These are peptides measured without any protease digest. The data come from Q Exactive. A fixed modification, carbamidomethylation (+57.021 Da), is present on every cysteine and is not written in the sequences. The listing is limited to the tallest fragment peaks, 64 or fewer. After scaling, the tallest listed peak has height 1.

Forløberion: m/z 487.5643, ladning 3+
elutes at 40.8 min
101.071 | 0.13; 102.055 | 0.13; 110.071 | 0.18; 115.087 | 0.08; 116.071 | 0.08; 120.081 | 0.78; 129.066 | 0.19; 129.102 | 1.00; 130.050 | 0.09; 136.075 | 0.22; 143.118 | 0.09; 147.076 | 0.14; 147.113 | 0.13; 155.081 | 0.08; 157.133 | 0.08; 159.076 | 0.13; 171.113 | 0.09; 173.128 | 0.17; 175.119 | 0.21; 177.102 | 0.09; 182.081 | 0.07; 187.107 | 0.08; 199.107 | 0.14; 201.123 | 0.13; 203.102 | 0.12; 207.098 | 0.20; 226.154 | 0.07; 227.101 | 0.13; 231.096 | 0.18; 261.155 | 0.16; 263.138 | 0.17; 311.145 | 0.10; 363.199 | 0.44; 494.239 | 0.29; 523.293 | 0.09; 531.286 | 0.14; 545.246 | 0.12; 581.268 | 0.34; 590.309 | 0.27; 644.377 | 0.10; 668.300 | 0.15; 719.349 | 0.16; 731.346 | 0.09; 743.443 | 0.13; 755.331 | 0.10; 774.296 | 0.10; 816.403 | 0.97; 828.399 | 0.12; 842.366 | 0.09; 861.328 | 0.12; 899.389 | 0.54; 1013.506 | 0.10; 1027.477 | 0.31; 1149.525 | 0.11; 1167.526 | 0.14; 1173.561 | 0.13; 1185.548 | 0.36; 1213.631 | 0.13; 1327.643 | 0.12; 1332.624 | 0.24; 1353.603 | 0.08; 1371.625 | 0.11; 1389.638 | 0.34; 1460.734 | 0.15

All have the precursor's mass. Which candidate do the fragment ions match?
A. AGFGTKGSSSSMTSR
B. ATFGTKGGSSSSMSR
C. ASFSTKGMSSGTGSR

Selected: A, AGFGTKGSSSSMTSR.

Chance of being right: 99%
Peak annotations:
ion	m/z
y1	175.12
y3	363.20
y4	494.24
y5	581.27
y6	668.30
y7	755.33
y8	842.37
y9	899.39
y10	1027.48
y12	1185.55
y13	1332.62
y14	1389.64
b2	129.07
y12-18	1167.53
y14-18	1371.63
a2	101.07
imm. F	120.08